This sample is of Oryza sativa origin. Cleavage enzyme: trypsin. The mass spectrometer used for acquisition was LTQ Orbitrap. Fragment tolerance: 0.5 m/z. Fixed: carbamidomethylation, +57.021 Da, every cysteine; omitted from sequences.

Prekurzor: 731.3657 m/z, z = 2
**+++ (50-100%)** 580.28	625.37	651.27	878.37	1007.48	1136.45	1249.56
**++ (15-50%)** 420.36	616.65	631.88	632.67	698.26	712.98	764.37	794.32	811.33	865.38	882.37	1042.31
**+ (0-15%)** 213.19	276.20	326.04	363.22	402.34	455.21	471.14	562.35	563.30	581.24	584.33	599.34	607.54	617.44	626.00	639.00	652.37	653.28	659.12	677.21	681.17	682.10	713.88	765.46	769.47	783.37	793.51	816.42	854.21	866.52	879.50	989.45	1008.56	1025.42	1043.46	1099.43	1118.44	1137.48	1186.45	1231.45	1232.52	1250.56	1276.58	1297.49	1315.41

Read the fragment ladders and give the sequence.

The neutral mass of the precursor (m/z 731.3657, 2+) is 1460.717 Da.

y series | from C-terminus | start H2O + H+ (19.018):
y2 276.20: +257.18 = perhaps A + W, or C(+57.02) + P, or E + K/Q, or R + T (order unknown)
y3 363.22: +87.02 = S
y4 420.36: +57.14 = G
y5 580.28: +159.92 = C(+57.02)
y6 651.27: +70.99 = A
y7 764.37: +113.10 = L/I
y8 878.37: +114.00 = N
y9 1007.48: +129.11 = E
y10 1136.45: +128.97 = E
y11 1249.56: +113.11 = L/I
From the last y ion up to MH+: 212.16 = perhaps D + P, or L/I + V (order unknown)

Here is the b series, read from the N-terminus and starting from a proton (1.007):
b2 213.19: +212.18 = perhaps D + P, or L/I + V (order unknown)
b4 455.21: +242.02 = perhaps E + L/I, or K/Q + N (order unknown)
b5 584.33: +129.12 = E
b6 698.26: +113.93 = N
b7 811.33: +113.07 = L/I
b8 882.37: +71.04 = A
b9 1042.31: +159.94 = C(+57.02)
b10 1099.43: +57.12 = G
b11 1186.45: +87.02 = S
b12 1315.41: +128.96 = E
MH+ - H2O - last b ion: 128.30 = K/Q

So far the sequence reads <212.18>LEENLACGSE(K/Q), with masses in place of the unread parts. Any L could be I.

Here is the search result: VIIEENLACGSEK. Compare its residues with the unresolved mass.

212.18 = VI (calculated 212.152)
Peptide mass: 1460.718 Da (calculated).

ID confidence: 99%
Peaks accounted for: {"276.20": "y2 +EK", "363.22": "y3 +S", "420.36": "y4 +G", "580.28": "y5 +C", "651.27": "y6 +A", "764.37": "y7 +L", "878.37": "y8 +N", "1007.48": "y9 +E", "1136.45": "y10 +E", "1249.56": "y11 +I", "625.37": "y11(2+)", "213.19": "b2 +VI", "455.21": "b4 +IE", "584.33": "b5 +E", "698.26": "b6 +N", "811.33": "b7 +L", "882.37": "b8 +A", "1042.31": "b9 +C", "1099.43": "b10 +G", "1186.45": "b11 +S", "1315.41": "b12 +E", "562.35": "y5-H2O", "989.45": "y9-H2O", "1118.44": "y10-H2O", "1231.45": "y11-H2O", "1232.52": "y11-NH3", "793.51": "b7-H2O", "794.32": "b7-NH3", "865.38": "b8-NH3", "1025.42": "b9-NH3", "1297.49": "b12-H2O", "783.37": "a7", "581.24": "y5 M+1", "652.37": "y6 M+1", "765.46": "y7 M+1", "866.52": "b8-NH3 M+1", "879.50": "y8 M+1", "1008.56": "y9 M+1", "1043.46": "b9 M+1", "1137.48": "y10 M+1", "1250.56": "y11 M+1"}